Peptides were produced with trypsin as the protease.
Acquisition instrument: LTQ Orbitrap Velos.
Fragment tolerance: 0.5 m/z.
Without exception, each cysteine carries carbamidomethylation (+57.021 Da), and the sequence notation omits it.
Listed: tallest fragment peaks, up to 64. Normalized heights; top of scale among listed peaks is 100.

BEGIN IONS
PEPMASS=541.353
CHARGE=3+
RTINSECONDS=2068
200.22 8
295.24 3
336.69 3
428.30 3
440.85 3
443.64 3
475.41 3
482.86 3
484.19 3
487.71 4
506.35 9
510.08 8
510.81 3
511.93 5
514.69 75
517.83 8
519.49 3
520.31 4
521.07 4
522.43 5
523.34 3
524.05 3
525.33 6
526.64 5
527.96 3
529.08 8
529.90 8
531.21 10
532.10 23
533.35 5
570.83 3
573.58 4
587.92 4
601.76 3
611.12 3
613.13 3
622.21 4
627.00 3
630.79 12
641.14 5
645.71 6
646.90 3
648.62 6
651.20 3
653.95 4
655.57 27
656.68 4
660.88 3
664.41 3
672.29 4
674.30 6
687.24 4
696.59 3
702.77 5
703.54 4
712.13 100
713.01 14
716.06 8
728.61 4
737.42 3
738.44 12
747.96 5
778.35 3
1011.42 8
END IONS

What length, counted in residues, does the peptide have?
A total of 15 residues.

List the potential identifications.
AKLGLKPLEVNAIKK (prob. 99%)

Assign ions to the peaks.
506.35 [y9^2+]; 627.00 [y11^2+]; 655.57 [y12^2+]; 712.13 [y13^2+]; 517.83 [y14^3+]; 200.22 [b2]; 738.44 [b14^2+]; 295.24 [b3-18]

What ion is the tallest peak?
You are looking at y13^2+ at m/z 712.13, which corresponds to the last 13 residues (LGLKPLEVNAIKK), charge 2+.

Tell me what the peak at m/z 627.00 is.
m/z 627.00 corresponds to y11^2+, i.e. the last 11 residues (LKPLEVNAIKK), charge 2+.